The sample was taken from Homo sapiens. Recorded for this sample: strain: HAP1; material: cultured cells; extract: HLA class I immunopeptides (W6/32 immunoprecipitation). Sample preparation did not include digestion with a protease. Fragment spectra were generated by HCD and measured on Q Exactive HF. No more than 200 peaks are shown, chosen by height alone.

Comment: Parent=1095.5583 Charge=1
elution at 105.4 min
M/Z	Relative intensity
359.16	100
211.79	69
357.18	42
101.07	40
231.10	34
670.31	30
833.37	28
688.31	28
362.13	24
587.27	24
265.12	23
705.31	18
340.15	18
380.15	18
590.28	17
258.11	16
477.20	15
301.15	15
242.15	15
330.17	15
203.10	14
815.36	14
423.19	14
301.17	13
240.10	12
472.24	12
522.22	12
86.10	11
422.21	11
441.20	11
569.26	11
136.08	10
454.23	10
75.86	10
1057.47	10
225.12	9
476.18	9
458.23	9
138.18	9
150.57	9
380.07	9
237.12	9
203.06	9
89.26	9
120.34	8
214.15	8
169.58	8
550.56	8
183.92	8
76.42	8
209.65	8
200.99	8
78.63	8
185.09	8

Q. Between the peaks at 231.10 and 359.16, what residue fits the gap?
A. gap=128.06; residue=glutamine (Q); residue mass=128.06

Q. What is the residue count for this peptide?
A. 9 residues.

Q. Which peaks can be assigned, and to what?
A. 231.10 (b2); 359.16 (b3); 472.24 (b4); 587.27 (b5); 688.31 (b6); 454.23 (b4-H2O); 569.26 (b5-H2O); 670.31 (b6-H2O); 833.37 (b7-H2O); 203.10 (a2); 330.17 (internal LDT); 357.18 (internal QLD); 362.13 (internal DTY-H2O); 380.15 (internal DTY); 458.23 (internal QLDT); 86.10 (L/I immonium); 101.07 (Q immonium); 136.08 (Y immonium)

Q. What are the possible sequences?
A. TEQLDTYIL (confidence 99%)

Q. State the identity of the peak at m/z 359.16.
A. The peak at m/z 359.16 is b3: the first 3 residues (TEQ), charge 1+.

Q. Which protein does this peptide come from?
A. Kelch-like protein 22 (KLHL22, Q53GT1), residues 168 to 176.

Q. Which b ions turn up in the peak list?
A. b2, b3, b4, b5 and b6.